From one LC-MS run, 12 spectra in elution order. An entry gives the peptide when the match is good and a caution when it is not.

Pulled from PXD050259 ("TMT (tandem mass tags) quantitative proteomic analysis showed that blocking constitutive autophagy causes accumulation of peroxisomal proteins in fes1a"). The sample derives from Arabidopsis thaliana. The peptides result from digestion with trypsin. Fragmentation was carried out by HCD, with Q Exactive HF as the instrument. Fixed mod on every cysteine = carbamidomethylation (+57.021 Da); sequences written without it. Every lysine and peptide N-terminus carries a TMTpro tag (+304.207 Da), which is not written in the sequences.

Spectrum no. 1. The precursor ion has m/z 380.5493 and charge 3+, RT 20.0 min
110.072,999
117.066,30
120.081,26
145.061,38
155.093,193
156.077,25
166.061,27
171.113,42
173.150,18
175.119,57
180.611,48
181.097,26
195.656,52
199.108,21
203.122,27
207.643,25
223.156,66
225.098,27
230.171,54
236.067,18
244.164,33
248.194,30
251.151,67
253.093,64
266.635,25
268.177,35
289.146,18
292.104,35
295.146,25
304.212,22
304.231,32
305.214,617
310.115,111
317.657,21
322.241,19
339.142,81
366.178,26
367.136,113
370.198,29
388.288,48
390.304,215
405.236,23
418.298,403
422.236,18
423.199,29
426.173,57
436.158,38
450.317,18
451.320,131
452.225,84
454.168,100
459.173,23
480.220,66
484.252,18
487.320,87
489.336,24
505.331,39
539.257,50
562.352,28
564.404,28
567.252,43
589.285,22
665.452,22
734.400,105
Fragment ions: y1 = 175.119; intact tag = 305.214; a1 = 390.304; b1 = 418.298; b2-H2O = 487.320; b2 = 505.331; b3 = 562.352
Match: ISGLDSSR isolated at M+1
ID confidence: 85%
Close rivals: another sequence or form (confidence 15%)
Precursor neutral mass: 1138.626 Da (M+1 peak)

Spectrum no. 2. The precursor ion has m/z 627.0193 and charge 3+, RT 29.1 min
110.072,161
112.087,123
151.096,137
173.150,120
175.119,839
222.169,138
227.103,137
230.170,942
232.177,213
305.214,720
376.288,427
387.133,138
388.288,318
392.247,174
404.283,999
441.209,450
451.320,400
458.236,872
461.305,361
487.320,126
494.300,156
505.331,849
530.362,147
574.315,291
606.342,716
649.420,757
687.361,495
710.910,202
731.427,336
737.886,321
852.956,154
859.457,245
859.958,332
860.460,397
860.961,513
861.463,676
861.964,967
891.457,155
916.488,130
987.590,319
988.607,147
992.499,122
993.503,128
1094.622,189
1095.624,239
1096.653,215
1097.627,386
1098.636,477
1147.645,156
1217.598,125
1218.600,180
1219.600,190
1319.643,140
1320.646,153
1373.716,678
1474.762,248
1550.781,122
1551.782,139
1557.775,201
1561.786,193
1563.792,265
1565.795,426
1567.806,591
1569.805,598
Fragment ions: Imm-R-NH3 = 112.087; y1 = 175.119; intact tag = 305.214; a1 = 376.288; int. PEC = 387.133; b1 = 404.283; y4-NH3 = 441.209; y4 = 458.236; b2-H2O = 487.320; y6^2+ = 494.300; b2 = 505.331; y7^2+ = 574.315; y9^2+ = 687.361; b7^2+ = 710.910; b4 = 731.427; y10^2+ = 737.886; b5 = 891.457; int. PECPK = 916.488; y6 = 987.590; y9 = 1373.716; y10 = 1474.762
Match: VTPECPKPGER isolated at M+1
ID confidence: 99%
Precursor neutral mass: 1878.036 Da (M+1 peak)

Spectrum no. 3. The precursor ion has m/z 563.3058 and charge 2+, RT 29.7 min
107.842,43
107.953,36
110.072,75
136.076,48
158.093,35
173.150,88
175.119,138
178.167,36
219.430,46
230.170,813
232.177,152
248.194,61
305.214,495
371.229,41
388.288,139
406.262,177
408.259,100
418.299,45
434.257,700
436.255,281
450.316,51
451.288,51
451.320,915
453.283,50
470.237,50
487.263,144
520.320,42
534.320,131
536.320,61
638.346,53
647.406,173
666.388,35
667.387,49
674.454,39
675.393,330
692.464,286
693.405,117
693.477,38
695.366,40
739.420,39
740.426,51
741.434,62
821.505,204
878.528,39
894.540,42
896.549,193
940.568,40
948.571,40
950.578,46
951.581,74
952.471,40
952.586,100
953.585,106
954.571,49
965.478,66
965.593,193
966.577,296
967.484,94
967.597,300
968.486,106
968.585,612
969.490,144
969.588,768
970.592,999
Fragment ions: y1-NH3 = 158.093; y1 = 175.119; intact tag = 305.214; y5-NH3 = 470.237; y5 = 487.263; b3 = 638.346; b4 = 695.366
Match: FGEGPSAR isolated at M+1
ID confidence: 45%
Close rivals: another sequence or form (confidence 55%)
Precursor neutral mass: 1124.597 Da (M+1 peak)

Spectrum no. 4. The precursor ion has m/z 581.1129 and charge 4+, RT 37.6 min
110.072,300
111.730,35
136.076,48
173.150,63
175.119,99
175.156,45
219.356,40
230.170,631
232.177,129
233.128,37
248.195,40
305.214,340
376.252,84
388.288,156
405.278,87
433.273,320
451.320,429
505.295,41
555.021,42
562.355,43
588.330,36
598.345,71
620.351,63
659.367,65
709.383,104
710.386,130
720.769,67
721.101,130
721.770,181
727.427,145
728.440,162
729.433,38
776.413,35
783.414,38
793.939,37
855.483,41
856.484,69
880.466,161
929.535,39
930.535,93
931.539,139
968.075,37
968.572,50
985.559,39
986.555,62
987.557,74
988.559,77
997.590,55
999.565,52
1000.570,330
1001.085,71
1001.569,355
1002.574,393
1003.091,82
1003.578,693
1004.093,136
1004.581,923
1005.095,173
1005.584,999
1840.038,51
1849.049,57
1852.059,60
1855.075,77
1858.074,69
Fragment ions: intact tag = 305.214; b1 = 376.252; y1 = 451.320; b5^2+ = 598.345
Match: AKEEEIEKK isolated at M+1
ID confidence: 45%
Close rivals: another sequence or form (confidence 55%)
Precursor neutral mass: 2320.422 Da (M+1 peak)

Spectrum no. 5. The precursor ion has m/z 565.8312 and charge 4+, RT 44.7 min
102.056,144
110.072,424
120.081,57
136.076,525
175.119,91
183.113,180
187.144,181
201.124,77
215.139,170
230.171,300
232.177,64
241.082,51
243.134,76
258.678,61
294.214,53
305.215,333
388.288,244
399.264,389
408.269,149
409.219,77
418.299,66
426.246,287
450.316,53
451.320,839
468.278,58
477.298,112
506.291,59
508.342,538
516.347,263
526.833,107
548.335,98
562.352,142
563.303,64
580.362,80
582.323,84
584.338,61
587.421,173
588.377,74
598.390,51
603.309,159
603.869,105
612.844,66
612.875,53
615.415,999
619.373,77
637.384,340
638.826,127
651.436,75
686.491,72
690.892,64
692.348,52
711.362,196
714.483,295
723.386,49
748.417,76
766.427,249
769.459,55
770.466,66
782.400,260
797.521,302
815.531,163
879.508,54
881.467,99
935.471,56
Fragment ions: no assignments
Match: unidentified
Precursor neutral mass: 2259.296 Da

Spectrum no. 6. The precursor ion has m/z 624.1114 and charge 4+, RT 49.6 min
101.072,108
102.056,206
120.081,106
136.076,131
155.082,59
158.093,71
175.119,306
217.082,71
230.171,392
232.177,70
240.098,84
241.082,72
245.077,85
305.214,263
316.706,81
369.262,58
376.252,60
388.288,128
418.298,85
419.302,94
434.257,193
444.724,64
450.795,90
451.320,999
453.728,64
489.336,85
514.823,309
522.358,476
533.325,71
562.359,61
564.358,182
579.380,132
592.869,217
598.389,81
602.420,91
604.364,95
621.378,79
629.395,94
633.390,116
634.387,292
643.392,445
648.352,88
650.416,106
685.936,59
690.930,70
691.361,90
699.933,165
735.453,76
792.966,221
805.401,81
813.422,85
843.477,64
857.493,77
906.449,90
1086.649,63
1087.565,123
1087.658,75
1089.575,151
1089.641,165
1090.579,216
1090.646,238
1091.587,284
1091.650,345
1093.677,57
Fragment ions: Imm-Q = 101.072; Imm-E = 102.056; Imm-Y = 136.076; int. DE-CO = 217.082; int. DE = 245.077; intact tag = 305.214; b1^2+ = 369.262; b2^2+ = 450.795; y1 = 451.320; b3^2+ = 514.823; y2 = 522.358; b4^2+ = 564.358; b5^2+ = 592.869; y3-NH3 = 633.390; b6-H2O^2+ = 634.387; b6^2+ = 643.392; y3 = 650.416; b7-H2O^2+ = 690.930; b7^2+ = 699.933; b8^2+ = 735.453; b9^2+ = 792.966; b10^2+ = 857.493
Match: KYQVGTIADEEQAK isolated at M+1
ID confidence: 99%
Precursor neutral mass: 2492.416 Da (M+1 peak)

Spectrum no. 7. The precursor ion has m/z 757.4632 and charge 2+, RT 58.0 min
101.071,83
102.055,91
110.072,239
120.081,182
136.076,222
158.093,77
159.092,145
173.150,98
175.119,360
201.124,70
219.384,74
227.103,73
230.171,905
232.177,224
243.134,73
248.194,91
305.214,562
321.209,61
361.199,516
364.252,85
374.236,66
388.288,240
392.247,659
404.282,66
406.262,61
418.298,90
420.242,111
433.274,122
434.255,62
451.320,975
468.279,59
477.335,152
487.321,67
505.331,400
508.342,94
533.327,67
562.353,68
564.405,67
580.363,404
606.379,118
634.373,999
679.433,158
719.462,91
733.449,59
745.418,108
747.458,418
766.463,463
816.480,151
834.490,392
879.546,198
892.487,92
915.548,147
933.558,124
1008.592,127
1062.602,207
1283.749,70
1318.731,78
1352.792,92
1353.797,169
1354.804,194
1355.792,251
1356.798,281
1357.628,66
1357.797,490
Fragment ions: Imm-E = 102.055; int. IS = 201.124; int. IE = 243.134; intact tag = 305.214; a1 = 364.252; b1 = 392.247; y1 = 451.320; a2 = 477.335; b2-H2O = 487.321; b2 = 505.331; y2-H2O = 562.353; y2 = 580.363; a3 = 606.379; b3 = 634.373; y3 = 679.433; a4 = 719.462; b4 = 747.458; y4 = 766.463; b5-H2O = 816.480; b5 = 834.490; y5 = 879.546; b6-H2O = 915.548; b6 = 933.558; y6 = 1008.592; b7 = 1062.602
Match: SIEISVEK isolated at M+1
ID confidence: 99%
Precursor neutral mass: 1512.912 Da (M+1 peak)

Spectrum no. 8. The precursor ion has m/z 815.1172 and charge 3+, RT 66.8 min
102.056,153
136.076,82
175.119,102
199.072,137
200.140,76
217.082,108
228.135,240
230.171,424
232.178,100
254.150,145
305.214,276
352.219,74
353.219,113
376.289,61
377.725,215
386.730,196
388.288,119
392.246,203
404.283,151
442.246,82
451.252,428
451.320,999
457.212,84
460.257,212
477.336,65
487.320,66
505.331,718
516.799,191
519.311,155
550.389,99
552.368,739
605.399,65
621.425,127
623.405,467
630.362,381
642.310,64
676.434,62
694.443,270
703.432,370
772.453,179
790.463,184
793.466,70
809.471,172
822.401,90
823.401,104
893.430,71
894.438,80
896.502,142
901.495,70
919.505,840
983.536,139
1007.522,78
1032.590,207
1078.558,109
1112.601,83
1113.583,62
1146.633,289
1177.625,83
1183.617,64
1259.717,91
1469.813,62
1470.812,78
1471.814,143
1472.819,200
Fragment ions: Imm-E = 102.056; int. SE-H2O = 199.072; int. LN-CO = 200.140; int. SE = 217.082; int. LN = 228.135; intact tag = 305.214; b1 = 392.246; y1 = 451.320; a2 = 477.336; b2-H2O = 487.320; b2 = 505.331; y2 = 552.368; y3-H2O = 605.399; y3 = 623.405; int. PTSELN = 642.310; y4-H2O = 676.434; y4 = 694.443; b4 = 703.432; b5-H2O = 772.453; b5 = 790.463; y5 = 809.471; y6 = 896.502; b6-H2O = 901.495; b6 = 919.505; y7 = 983.536; b7 = 1032.590; b8 = 1146.633; y9 = 1183.617; b9 = 1259.717
Match: SLPTSELNLAESSDAATK isolated at M+1
ID confidence: 99%
Precursor neutral mass: 2442.330 Da (M+1 peak)

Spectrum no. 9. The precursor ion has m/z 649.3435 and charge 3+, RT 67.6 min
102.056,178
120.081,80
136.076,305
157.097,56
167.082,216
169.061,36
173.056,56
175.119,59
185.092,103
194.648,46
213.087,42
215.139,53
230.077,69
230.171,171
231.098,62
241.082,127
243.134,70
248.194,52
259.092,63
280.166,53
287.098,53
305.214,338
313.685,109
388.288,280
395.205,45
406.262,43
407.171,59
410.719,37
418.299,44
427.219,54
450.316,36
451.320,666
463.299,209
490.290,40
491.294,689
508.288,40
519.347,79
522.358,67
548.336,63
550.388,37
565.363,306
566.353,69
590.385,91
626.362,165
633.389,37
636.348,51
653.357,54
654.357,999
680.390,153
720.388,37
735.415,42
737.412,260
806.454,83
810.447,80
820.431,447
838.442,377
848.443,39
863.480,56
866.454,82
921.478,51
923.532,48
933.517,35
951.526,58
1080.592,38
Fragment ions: Imm-E = 102.056; Imm-Y = 136.076; int. PS-CO = 157.097; int. PS-H2O = 167.082; int. GN[Deamidated] = 173.056; int. PS = 185.092; int. IE-CO = 215.139; int. N[Deamidated]N = 230.077; int. EE-CO = 231.098; int. EE-H2O = 241.082; int. IE = 243.134; int. EE = 259.092; int. GN[Deamidated]N = 287.098; intact tag = 305.214; int. PSIE = 427.219; y1 = 451.320; a1 = 463.299; b1 = 491.294; y2-NH3 = 548.336; y2 = 565.363; a2 = 626.362; b2-H2O = 636.348; b2 = 654.357; y3 = 680.390; y4-NH3 = 720.388; y4 = 737.412; a4 = 810.447; b4-H2O = 820.431; b4 = 838.442; y5-H2O = 848.443; y5 = 866.454; a5 = 923.532; b5-H2O = 933.517; b5 = 951.526
Match: WYPSIEEGN[Deamidated]NK
ID confidence: 80%
Close rivals: WYPSIEEGNN[Deamidated]K (confidence 20%)
Precursor neutral mass: 1945.009 Da

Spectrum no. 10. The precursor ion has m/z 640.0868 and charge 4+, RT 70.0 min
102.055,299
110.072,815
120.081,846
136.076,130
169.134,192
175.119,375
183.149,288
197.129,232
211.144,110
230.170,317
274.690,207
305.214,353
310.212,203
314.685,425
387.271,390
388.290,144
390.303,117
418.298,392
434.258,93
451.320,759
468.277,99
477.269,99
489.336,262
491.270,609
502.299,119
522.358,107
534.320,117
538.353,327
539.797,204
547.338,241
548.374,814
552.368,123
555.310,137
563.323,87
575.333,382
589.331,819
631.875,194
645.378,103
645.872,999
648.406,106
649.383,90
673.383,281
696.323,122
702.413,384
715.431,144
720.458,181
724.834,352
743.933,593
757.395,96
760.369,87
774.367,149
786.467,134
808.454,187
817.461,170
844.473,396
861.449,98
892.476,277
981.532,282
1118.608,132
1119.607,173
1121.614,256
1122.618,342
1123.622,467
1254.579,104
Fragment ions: Imm-H = 110.072; Imm-F = 120.081; intact tag = 305.214; y1 = 451.320; b3 = 534.320; y2 = 538.353; y3-NH3 = 649.383; b10^2+ = 696.323; b11^2+ = 724.834; b12^2+ = 774.367; b9 = 1254.579
Match: TAGIDDDDFHGVPVFQSK isolated at M+1
ID confidence: 90%
Precursor neutral mass: 2556.318 Da (M+1 peak)

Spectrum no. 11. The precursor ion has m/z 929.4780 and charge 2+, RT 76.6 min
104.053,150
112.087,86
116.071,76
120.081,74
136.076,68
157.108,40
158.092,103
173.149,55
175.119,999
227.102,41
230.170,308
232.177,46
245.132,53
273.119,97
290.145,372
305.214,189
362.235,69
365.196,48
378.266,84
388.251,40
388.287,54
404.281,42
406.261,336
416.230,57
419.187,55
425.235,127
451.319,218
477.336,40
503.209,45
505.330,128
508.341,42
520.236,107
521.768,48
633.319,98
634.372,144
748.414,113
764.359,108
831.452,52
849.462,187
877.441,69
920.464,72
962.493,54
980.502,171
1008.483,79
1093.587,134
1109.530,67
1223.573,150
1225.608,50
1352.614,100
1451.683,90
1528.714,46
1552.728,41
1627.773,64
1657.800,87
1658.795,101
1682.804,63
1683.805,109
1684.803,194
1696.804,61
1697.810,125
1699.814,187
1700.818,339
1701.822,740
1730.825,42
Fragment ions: Imm-M = 104.053; Imm-R-NH3 = 112.087; y1-H2O = 157.108; y1-NH3 = 158.092; y1 = 175.119; int. ML = 245.132; y2-NH3 = 273.119; y2 = 290.145; intact tag = 305.214; a1 = 378.266; b1 = 406.261; y3 = 419.187; a2 = 477.336; y4-NH3 = 503.209; b2 = 505.330; y4 = 520.236; y5 = 633.319; b3 = 634.372; b4 = 748.414; y6 = 764.359; b5-H2O = 831.452; b5 = 849.462; y7 = 877.441; parent-NH3^2+ = 920.464; b6-H2O = 962.493; b6 = 980.502; y8 = 1008.483; b7 = 1093.587; y9 = 1109.530; y10 = 1223.573; y11 = 1352.614; y12 = 1451.683
Match: TVENTMLMLTEDR isolated at M+1
ID confidence: 99%
Precursor neutral mass: 1856.941 Da (M+1 peak)

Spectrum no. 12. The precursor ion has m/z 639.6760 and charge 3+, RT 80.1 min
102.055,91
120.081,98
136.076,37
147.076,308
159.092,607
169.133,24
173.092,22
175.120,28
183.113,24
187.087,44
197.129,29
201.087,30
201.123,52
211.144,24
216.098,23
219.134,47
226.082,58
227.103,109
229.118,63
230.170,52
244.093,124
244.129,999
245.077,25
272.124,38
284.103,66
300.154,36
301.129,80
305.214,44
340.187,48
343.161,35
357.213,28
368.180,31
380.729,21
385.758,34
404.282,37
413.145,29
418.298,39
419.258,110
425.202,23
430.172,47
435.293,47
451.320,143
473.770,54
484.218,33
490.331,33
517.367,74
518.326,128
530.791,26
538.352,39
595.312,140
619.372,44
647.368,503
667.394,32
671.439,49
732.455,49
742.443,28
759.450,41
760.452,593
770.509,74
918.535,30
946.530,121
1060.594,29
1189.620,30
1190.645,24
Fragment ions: Imm-E = 102.055; y1 = 147.076; Imm-W = 159.092; int. EA-CO = 173.092; int. EA = 201.087; int. VE-CO = 201.123; int. LP = 211.144; int. NE-CO = 216.098; int. NE-H2O = 226.082; y2-NH3 = 227.103; int. VE = 229.118; int. NE = 244.093; y2 = 244.129; int. EAA = 272.124; int. VEA = 300.154; int. WN = 301.129; intact tag = 305.214; y3-NH3 = 340.187; int. NEV = 343.161; y3 = 357.213; b1 = 419.258; int. WNE = 430.172; a2 = 490.331; b2 = 518.326; a3 = 619.372; b3 = 647.368; a4 = 732.455; b4-H2O = 742.443; b4 = 760.452; a5 = 918.535; b5 = 946.530; b7 = 1189.620
Match: NVELWNEVEAALPQ isolated at M+1
ID confidence: 99%
Precursor neutral mass: 1916.006 Da (M+1 peak)